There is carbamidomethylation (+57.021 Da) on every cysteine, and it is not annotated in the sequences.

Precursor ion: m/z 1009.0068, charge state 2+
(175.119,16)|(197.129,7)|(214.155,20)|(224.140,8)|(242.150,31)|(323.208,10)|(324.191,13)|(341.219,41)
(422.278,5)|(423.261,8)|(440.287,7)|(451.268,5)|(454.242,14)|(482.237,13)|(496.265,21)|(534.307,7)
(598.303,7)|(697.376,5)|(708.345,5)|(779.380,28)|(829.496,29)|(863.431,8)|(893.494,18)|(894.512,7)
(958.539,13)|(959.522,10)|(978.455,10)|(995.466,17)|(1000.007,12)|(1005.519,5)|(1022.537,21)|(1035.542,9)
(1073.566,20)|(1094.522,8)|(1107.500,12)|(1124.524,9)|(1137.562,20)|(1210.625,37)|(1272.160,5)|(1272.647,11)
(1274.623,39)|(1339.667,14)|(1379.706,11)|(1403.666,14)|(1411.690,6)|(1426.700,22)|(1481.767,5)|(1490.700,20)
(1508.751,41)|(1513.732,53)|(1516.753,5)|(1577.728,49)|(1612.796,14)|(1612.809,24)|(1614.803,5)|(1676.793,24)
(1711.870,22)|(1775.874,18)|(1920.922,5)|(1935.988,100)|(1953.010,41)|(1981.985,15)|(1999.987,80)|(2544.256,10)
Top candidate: QLVVSSEHDEPVVM(ox)YLR
Assignment confidence: very strong, 99%
PTMs: oxidation on M14
Formula: C88H141N23O29S
Mass error: +0.2 ppm
Explained intensity: 57%
Backbone bonds with an ion: 13 of 16
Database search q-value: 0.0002
Source protein: DNA-directed RNA polymerase subunit alpha (rpoA, A0ABY3Z5Y0)
Location: 82-98
Protein's organism: Streptomyces rimosus
Residues the ladder does not order: Q1-L2, P11-V12, Y15-L16
Annotated peaks: 175.12: y1, 214.16: a2, 224.14: b2-H2O, 242.15: b2, 323.21: b3-H2O, 324.19: b3-NH3, 341.22: b3, 422.28: b4-H2O, 423.26: b4-NH3, 440.29: b4, 451.27: y3, 534.31: y4-CH4SO, 598.30: y4, 697.38: y5, 829.50: y7-CH4SO, 863.43: b8-NH3, 893.49: y7, 958.54: y8-CH4SO, 978.46: b9-NH3, 1000.01: parent-H2O++, 1022.54: y8, 1073.57: y9-CH4SO, 1107.50: b10-NH3, 1124.52: b10, 1137.56: y9, 1210.63: y10-CH4SO, 1274.62: y10, 1339.67: y11-CH4SO, 1403.67: y11, 1426.70: y12-CH4SO, 1490.70: y12, 1513.73: y13-CH4SO, 1577.73: y13, 1612.80: y14-CH4SO, 1676.79: y14, 1711.87: y15-CH4SO, 1775.87: y15

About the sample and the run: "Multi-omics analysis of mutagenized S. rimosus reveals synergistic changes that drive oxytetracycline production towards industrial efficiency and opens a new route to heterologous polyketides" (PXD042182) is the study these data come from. The origin of the sample is Streptomyces rimosus subsp. rimosus. Sample details: material: cells. The proteins had been digested by trypsin. Spectra from Q Exactive HF. Fragment peaks have been charge-reduced to 1+ wherever their charge could be determined.